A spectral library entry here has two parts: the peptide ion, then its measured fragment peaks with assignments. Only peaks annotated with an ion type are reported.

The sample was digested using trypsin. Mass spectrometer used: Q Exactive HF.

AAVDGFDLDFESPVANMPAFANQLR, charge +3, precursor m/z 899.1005
120.08 [0.15] = immonium F;
141.10 [0.09] = internal-PA-CO;
143.08 [0.07] = b2;
158.09 [0.03] = y1-NH3;
169.10 [0.11] = internal-PA;
169.13 [0.19] = internal-PV-CO;
175.12 [0.10] = y1;
186.09 [0.04] = internal-AN;
197.13 [0.16] = internal-PV;
242.15 [0.05] = b3;
268.17 [0.07] = internal-PVA;
316.17 [0.04] = internal-PAF;
320.12 [0.04] = internal-DGF;
357.18 [0.06] = b4;
382.21 [0.11] = internal-PVAN;
435.15 [0.04] = internal-DGFD;
513.25 [0.06] = internal-PVANM;
530.31 [0.07] = y4;
561.26 [0.03] = b6;
601.34 [0.09] = y5;
676.29 [0.05] = b7;
748.41 [0.18] = y6;
819.45 [0.16] = y7;
904.40 [0.07] = b9;
916.50 [1.00] = y8;
1047.53 [0.05] = y9;
1161.58 [0.10] = y10;
1232.61 [0.05] = y11;
1249.53 [0.06] = b12-H2O
Confidence: 0.99

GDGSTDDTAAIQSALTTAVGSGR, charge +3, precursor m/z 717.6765
158.09 [0.11] = y1-NH3;
173.06 [0.12] = b2;
173.09 [0.09] = internal-TA;
175.12 [0.20] = y1;
197.13 [0.08] = internal-LT-H2O;
198.09 [0.35] = internal-QS-H2O;
215.11 [0.10] = y2-NH3;
215.14 [0.10] = internal-LT;
216.10 [0.10] = internal-QS;
242.15 [0.14] = internal-IQ;
319.17 [0.08] = y3;
359.16 [0.19] = y4-NH3;
376.19 [0.65] = y4;
475.26 [0.74] = y5;
546.30 [0.63] = y6;
647.35 [0.64] = y7;
748.40 [1.00] = y8;
861.48 [0.46] = y9;
873.32 [0.21] = b10-H2O;
891.34 [0.30] = b10;
932.51 [0.17] = y10;
986.41 [0.09] = b11-H2O;
1001.53 [0.10] = y11-H2O;
1004.41 [0.15] = b11;
1019.53 [0.31] = y11
Confidence: 0.99

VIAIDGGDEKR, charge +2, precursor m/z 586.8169
129.11 [0.10] = immonium R;
157.13 [0.26] = internal-IA-CO;
175.12 [0.38] = y1;
185.13 [0.10] = internal-IA;
185.16 [1.00] = a2;
213.16 [0.58] = b2;
284.20 [0.30] = b3;
303.21 [0.18] = y2;
432.26 [0.13] = y3;
661.32 [0.45] = y6;
776.35 [0.44] = y7;
889.44 [0.16] = y8;
960.48 [0.45] = y9
Confidence: 0.99